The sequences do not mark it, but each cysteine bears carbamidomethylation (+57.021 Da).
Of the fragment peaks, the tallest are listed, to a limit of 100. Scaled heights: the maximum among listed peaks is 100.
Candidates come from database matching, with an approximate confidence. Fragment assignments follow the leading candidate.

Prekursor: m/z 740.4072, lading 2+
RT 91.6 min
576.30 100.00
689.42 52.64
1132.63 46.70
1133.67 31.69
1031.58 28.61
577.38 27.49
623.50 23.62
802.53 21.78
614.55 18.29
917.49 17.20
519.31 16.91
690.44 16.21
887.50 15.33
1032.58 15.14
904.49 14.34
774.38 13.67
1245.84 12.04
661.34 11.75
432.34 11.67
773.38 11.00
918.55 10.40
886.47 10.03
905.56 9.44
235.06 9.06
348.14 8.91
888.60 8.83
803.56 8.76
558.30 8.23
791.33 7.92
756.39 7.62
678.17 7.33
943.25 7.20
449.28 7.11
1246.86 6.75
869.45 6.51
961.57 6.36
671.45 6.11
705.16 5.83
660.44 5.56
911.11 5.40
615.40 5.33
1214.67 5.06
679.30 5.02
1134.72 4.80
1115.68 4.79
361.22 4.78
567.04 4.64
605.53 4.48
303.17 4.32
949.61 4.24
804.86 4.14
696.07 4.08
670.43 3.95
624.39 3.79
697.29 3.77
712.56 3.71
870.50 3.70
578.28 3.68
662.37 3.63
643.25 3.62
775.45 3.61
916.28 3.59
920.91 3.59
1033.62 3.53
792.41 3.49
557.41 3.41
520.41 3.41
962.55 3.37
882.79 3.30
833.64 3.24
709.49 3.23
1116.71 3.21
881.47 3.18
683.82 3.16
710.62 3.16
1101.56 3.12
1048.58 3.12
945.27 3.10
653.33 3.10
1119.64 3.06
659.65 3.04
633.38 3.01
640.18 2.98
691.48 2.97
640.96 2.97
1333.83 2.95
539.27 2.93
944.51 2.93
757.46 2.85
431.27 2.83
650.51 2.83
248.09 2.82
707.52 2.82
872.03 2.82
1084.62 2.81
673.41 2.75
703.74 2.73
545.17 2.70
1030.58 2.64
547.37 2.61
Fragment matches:
  248.09 y2 +TK
  361.22 y3 +L
  432.34 y4 +A
  519.31 y5 +S
  576.30 y6 +G
  689.42 y7 +L
  802.53 y8 +L
  917.49 y9 +D
  1031.58 y10 +N
  1132.63 y11 +T
  1245.84 y12 +I
  623.50 y12 2+
  235.06 b2 +SF
  348.14 b3 +I
  449.28 b4 +T
  791.33 b7 +NDL
  904.49 b8 +L
  961.57 b9 +G
  1048.58 b10 +S
  1119.64 b11 +A
  1333.83 b13 +LT
  558.30 y6-H2O
  671.45 y7-H2O
  1115.68 y11-NH3
  614.55 y12-H2O 2+
  431.27 b4-H2O
  661.34 b6-NH3
  773.38 b7-H2O
  774.38 b7-NH3
  886.47 b8-H2O
  887.50 b8-NH3
  944.51 b9-NH3
  1030.58 b10-H2O
  1101.56 b11-H2O
  1214.67 b12-H2O
  520.41 y5 iso1
  577.38 y6 iso1
  662.37 b6-NH3 iso1
  690.44 y7 iso1
  775.45 b7-NH3 iso1
  792.41 b7 iso1
  803.56 y8 iso1
  888.60 b8-NH3 iso1
  905.56 b8 iso1
  918.55 y9 iso1
  962.55 b9 iso1
  1032.58 y10 iso1
  1116.71 y11-NH3 iso1
  1133.67 y11 iso1
  1246.86 y12 iso1
Proposed sequence: SFITNDLLGSALTK
Assignment confidence: high
Elemental formula: C66H110N16O22
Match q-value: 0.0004
Stretches of unproven order: S1-F2

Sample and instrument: Digestion: trypsin. The instrument was LTQ Orbitrap Velos, and the fragmentation method was CID. Fragment m/z values are accurate only to about 0.5.